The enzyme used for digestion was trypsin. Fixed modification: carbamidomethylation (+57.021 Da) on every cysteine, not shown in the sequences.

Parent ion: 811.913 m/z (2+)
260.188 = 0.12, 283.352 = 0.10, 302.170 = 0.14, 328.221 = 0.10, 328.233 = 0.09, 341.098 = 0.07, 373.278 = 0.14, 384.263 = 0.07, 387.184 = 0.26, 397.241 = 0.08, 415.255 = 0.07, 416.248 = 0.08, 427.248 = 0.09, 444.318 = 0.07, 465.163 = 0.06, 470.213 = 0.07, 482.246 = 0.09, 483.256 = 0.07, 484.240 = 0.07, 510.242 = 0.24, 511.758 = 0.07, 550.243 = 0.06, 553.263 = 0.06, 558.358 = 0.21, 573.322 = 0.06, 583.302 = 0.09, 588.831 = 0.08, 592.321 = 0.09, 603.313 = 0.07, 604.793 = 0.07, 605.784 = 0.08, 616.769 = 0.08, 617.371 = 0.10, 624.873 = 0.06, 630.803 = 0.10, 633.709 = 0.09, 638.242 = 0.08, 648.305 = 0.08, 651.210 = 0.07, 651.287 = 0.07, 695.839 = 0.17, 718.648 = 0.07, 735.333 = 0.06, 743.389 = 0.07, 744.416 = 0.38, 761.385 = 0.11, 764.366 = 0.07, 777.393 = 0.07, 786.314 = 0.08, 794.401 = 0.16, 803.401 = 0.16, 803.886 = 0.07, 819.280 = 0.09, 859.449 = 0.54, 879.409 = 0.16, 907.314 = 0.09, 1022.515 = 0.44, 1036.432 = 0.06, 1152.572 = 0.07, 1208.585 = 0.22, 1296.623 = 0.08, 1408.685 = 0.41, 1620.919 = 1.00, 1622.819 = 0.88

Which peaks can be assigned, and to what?
| m/z | ion |
|---|---|
| 328.221 | b3 |
| 373.278 | y3 |
| 387.184 | LSGE internal |
| 397.241 | b4-H2O |
| 415.255 | b4 |
| 444.318 | y4 |
| 465.163 | GEYD internal |
| 511.758 | y9 2+ |
| 558.358 | y5 |
| 583.302 | b6-H2O |
| 604.793 | y11 2+ |
| 648.305 | y12 2+ |
| 695.839 | y13-H2O 2+ |
| 744.416 | y7 |
| 761.385 | y14 2+ |
| 764.366 | b7 |
| 803.401 | prec-NH3 2+ |
| 859.449 | y8 |
| 879.409 | b8 |
| 1022.515 | y9 |
| 1208.585 | y11 |
| 1408.685 | y13 |
| 1622.819 | prec |

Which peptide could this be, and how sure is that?
TLLSGEYDGENAIIK
P(correct): 0.99

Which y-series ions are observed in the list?
y3, y4, y5, y7, y8, y9, y11, y12, y13 and y14.

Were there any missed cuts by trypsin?
No.

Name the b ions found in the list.
b3, b4, b7 and b8.